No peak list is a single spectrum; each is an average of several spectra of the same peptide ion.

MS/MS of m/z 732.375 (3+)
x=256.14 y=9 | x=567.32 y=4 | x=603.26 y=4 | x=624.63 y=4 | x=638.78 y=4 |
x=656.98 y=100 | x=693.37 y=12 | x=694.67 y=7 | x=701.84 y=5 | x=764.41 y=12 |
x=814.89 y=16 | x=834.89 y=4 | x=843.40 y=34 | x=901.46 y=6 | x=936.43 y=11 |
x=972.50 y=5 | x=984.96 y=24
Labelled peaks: 693.37 y7 | 764.41 y8 | 901.46 y9 | 972.50 y10 | 701.84 y15++ | 814.89 y17++ | 843.40 y18++ | 936.43 y19++ | 624.63 y19+++ | 984.96 y20++ | 656.98 y20+++ | 694.67 y21+++ | 567.32 b5 | 834.89 y18-NH3++
Best match: ILPWGPEANSSAAHAGGPHAVR - 90%
Elemental formula: C97H147N31O28 | Explained intensity: 94% | Backbone bonds with an ion: 10 of 21 | Order not fixed by the main ion series: P6-E7, A8-A12, G16-R22

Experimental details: In terms of species, the sample is from Zea mays. Fragmentation: CID.